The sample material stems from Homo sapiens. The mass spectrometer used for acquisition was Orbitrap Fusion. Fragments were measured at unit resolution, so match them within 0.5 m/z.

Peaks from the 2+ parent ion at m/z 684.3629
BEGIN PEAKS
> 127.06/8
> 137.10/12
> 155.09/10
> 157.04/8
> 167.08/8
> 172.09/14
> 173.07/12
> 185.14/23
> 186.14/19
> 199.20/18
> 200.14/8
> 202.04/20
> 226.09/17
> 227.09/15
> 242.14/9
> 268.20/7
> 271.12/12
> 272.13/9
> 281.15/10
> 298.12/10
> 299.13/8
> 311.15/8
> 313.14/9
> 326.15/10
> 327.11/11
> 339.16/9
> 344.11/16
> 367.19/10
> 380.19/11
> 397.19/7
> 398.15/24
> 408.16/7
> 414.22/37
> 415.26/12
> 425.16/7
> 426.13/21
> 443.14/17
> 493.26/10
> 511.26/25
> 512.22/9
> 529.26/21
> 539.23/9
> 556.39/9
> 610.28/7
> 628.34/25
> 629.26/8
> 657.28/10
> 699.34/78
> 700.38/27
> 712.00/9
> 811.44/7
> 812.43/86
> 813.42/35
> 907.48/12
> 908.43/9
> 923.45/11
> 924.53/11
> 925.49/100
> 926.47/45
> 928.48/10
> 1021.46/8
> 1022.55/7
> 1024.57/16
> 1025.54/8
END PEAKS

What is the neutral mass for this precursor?
1366.711 Da, where the mass equals 2 times (m/z − 1.00728).

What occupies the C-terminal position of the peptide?
Arginine, symbol R.

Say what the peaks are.
155.09  b2-H2O
167.08  y1-H2O
173.07  b2
185.14  y1
202.04  a3
242.14  y2
313.14  y3
326.15  b4-H2O
327.11  b4-NH3
344.11  b4
397.19  y4-NH3
414.22  y4
415.26  y4 isotope
425.16  b5-H2O
426.13  b5-NH3
443.14  b5
511.26  y5-H2O
529.26  y5
539.23  b6-NH3
556.39  b6
610.28  y6-H2O
628.34  y6
629.26  y6 isotope
699.34  y7
700.38  y7 isotope
811.44  a9
812.43  y8
813.42  y8 isotope
907.48  y9-H2O
925.49  y9
926.47  y9 isotope
1024.57  y10
1025.54  y10 isotope

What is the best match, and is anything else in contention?
GDGNVLIAVDTAGR[Label:13C(6)15N(4)] (0.99)

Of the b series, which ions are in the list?
b2, b4, b5 and b6.

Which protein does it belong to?
Cleavage and polyadenylation specificity factor subunit 2 (CPSF2, Q9P2I0), residues 229 to 242.